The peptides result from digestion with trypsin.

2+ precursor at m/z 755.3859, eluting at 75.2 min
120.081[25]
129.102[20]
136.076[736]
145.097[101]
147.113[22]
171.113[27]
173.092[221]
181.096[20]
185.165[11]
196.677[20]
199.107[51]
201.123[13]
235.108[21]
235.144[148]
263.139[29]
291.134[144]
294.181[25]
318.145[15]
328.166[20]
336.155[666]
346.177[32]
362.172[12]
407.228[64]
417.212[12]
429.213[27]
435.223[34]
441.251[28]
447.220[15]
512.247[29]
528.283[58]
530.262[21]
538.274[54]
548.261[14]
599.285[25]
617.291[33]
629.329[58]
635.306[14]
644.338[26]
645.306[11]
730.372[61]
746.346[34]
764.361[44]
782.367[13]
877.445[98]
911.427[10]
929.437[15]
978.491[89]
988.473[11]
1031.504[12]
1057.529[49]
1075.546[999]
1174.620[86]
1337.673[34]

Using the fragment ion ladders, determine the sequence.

Neutral mass 1508.757 Da (precursor m/z 755.3859, 2+).

y fragments, read from the C-terminus, starting with one water and one proton (19.018):
y1 147.113: +128.095 = K
y2 294.181: +147.068 = F
y3 441.251: +147.070 = F
y4 528.283: +87.032 = S
y5 629.329: +101.046 = T
y6 730.372: +101.043 = T
y7 877.445: +147.073 = F
y8 978.491: +101.046 = T
y9 1075.546: +97.055 = P
y10 1174.620: +99.074 = V
y11 1337.673: +163.053 = Y
Spacing between the final y ion and MH+: 172.09 = perhaps A + T (order unknown)

b series, reading in from the N-terminus, initial value a proton (1.007):
b2 173.092: +172.085 = perhaps A + T (order unknown)
b3 336.155: +163.063 = Y
b4 435.223: +99.068 = V

Putting the steps together: [172.085]YVPTFTTSFFK. This is not a full sequence.

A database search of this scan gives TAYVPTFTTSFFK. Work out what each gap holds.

172.085 = TA (calculated 172.085)
The peptide's calculated mass is 1508.755 Da.

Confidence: very high
Explained peaks: Imm-F 120.081 | y1-18 129.102 | Imm-Y 136.076 | a2 145.097 | y1 147.113 | internal PT-28 171.113 | b2 173.092 | internal PT-18 181.096 | internal PT 199.107 | internal AY 235.108 | internal YV-28 235.144 | internal YV 263.139 | y2 294.181 | b3-18 318.145 | internal PTF-18 328.166 | b3 336.155 | internal PTF 346.177 | a4 407.228 | b4-18 417.212 | b4 435.223 | y3 441.251 | y4 528.283 | y9^2 538.274 | y5 629.329 | internal PTFTTS 635.306 | y6 730.372 | y7 877.445 | y8 978.491 | y9-18 1057.529 | y9 1075.546 | y10 1174.620 | y11 1337.673